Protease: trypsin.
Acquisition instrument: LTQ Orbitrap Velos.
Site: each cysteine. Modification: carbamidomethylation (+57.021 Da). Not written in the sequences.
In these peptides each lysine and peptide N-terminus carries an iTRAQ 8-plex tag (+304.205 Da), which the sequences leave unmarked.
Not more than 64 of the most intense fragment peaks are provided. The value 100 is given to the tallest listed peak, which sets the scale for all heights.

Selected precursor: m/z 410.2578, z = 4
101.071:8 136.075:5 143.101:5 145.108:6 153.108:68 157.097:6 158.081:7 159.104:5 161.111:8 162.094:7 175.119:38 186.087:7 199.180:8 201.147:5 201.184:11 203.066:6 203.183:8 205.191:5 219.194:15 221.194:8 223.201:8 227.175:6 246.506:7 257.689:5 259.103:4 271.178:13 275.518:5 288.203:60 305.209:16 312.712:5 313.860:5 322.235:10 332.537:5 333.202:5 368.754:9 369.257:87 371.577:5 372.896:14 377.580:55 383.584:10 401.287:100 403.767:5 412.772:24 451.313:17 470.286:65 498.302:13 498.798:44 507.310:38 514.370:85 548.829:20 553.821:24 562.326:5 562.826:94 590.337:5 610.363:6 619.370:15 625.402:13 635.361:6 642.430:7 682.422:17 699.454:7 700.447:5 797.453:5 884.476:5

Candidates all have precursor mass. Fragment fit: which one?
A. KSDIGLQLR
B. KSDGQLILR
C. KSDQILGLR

Candidate B. b and y ions matched to peaks: 6 for A, 14 for B and 6 for C.

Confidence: 0.99
Marked peaks: 101.071 (imm. Q), 175.119 (y1), 186.087 (int GQ), 199.180 (int LI-CO), 201.147 (y3 2+), 203.066 (int SD), 227.175 (int LI), 257.689 (y4 2+), 271.178 (y2-NH3), 288.203 (y2), 369.257 (b1 2+), 401.287 (y3), 403.767 (b2-H2O 2+), 412.772 (b2 2+), 470.286 (b3 2+), 498.798 (b4 2+), 514.370 (y4), 553.821 (b5-H2O 2+), 562.826 (b5 2+), 610.363 (b6-H2O 2+), 619.370 (b6 2+), 625.402 (y5-NH3), 642.430 (y5), 682.422 (y6-NH3), 699.454 (y6), 797.453 (y7-NH3), 884.476 (y8-NH3)